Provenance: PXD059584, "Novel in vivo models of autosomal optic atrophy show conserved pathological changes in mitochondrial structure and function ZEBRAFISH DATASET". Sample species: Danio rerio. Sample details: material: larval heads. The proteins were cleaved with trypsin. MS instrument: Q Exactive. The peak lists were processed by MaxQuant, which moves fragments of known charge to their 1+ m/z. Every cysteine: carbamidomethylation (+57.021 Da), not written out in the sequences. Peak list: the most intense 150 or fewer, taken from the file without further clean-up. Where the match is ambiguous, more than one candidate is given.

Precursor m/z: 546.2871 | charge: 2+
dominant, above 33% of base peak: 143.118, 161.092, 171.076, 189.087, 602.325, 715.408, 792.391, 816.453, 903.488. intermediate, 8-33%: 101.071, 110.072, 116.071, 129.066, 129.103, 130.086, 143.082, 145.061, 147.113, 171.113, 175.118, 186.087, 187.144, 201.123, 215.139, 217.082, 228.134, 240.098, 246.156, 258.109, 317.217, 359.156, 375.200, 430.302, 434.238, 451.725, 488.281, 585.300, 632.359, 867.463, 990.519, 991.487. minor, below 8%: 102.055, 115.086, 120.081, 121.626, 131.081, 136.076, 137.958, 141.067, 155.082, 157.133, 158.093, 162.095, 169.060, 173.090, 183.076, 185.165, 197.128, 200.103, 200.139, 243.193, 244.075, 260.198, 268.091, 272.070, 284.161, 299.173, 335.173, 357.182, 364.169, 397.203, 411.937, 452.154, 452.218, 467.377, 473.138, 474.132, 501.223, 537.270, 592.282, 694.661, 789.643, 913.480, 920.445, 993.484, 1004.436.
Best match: TSSTLNIEAR
How sure: 0.99
Other possibilities: none in contention
Theoretical neutral mass: 1090.5619 Da
Matched intensity: 53%
Cleavages seen: 9 of 9
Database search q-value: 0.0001
Protein: Titin isoform X1 (ttn.2, A0AC58GHF7)
Residues: 10379-10388
Measured neutral mass: 1090.560 Da
Stretches of unproven order: none
Identified fragments:
| m/z | ion |
|---|---|
| 102.055 | immonium E |
| 158.093 | y1-NH3 |
| 161.092 | a2 |
| 162.095 | a2 M+1 |
| 171.076 | b2-H2O |
| 175.118 | y1 |
| 187.144 | int. TL-CO |
| 189.087 | b2 |
| 197.128 | int. TL-H2O |
| 200.139 | int. LN-CO |
| 215.139 | int. TL |
| 228.134 | int. LN |
| 246.156 | y2 |
| 258.109 | b3-H2O |
| 359.156 | b4-H2O |
| 375.200 | y3 |
| 488.281 | y4 |
| 585.300 | y5-NH3 |
| 602.325 | y5 |
| 715.408 | y6 |
| 816.453 | y7 |
| 903.488 | y8 |
| 990.519 | y9 |